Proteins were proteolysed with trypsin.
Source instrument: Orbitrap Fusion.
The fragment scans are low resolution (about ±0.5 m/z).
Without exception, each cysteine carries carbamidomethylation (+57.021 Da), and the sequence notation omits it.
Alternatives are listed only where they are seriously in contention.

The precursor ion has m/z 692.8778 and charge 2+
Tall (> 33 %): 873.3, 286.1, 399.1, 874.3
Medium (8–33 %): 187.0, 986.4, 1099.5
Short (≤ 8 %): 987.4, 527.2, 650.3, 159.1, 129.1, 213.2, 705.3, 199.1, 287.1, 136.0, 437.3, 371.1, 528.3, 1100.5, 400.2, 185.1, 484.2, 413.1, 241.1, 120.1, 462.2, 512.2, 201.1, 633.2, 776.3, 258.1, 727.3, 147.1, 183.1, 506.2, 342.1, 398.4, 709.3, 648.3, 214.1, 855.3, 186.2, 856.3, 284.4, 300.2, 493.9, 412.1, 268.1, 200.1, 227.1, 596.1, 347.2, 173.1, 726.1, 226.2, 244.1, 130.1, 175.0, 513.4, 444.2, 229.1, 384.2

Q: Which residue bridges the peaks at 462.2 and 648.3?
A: Delta = 186.1; match: tryptophan (W) (residue mass 186.1).

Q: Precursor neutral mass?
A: Neutral mass: 1383.741 Da; formula: (m/z − 1.00728) × 2.

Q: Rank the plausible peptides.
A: DAVLIPAGWDSLK
Confidence in the match: 0.99

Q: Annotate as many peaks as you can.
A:
147.1 → y1
187.0 → b2
258.1 → a3
268.1 → b3-H2O
286.1 → b3
347.2 → y3
371.1 → a4
399.1 → b4
400.2 → b4+i
444.2 → y4-H2O
462.2 → y4
484.2 → a5
512.2 → b5
648.3 → y5
705.3 → y6
776.3 → y7
855.3 → y8-H2O
873.3 → y8
874.3 → y8+i
986.4 → y9
987.4 → y9+i
1099.5 → y10
1100.5 → y10+i

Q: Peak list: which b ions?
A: b2, b3, b4 and b5.

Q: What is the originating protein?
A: Dynein light intermediate chain (Dlic, Q9VZ20, Drosophila melanogaster), residues 301 to 313.

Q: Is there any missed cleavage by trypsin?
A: Missed sites: 0.

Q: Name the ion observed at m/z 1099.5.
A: Identity of m/z 1099.5: y10 - the last 10 residues (LIPAGWDSLK), charge 1+.